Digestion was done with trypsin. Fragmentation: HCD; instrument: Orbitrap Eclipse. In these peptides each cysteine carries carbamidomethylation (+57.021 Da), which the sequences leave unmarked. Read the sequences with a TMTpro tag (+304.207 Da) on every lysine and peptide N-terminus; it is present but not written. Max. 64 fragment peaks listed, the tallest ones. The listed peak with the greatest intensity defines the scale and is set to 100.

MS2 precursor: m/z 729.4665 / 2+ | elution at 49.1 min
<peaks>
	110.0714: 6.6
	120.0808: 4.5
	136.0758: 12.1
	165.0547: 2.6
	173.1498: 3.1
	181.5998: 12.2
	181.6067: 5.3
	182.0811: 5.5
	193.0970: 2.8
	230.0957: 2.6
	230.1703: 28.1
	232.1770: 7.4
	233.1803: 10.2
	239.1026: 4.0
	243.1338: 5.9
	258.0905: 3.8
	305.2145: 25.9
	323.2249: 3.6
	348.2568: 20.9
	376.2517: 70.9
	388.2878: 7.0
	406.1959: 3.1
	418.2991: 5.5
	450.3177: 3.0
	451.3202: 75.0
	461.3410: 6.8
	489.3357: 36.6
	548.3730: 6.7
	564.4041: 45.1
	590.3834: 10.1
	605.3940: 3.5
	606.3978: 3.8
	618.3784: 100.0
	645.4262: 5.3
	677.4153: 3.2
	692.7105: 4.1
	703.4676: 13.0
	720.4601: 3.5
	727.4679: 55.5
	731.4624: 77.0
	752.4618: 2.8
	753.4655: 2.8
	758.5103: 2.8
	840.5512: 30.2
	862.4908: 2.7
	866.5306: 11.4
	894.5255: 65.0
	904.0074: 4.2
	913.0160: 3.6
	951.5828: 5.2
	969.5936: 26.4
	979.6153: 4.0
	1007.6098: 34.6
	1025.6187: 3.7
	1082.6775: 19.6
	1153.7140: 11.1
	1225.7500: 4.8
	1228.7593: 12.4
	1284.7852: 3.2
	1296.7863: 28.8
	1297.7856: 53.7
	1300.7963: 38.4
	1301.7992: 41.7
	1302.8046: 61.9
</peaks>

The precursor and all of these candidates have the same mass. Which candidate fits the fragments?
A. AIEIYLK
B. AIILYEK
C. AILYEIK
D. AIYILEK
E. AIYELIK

Result: A, AIEIYLK.

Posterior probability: 99%
Peak identities: y1 at 451.3202, y2 at 564.4041, y3 at 727.4679, y4 at 840.5512, y5 at 969.5936, y6 at 1082.6775, b1 at 376.2517, b2 at 489.3357, b3 at 618.3784, b4 at 731.4624, b5 at 894.5255, b6 at 1007.6098, y5-H2O at 951.5828, a1 at 348.2568, a2 at 461.3410, a3 at 590.3834, a4 at 703.4676, a5 at 866.5306, a6 at 979.6153, p-H2O++ at 720.4601, internal-IE at 243.1338, internal-EIY at 406.1959, immonium Y at 136.0758, whole tag at 305.2145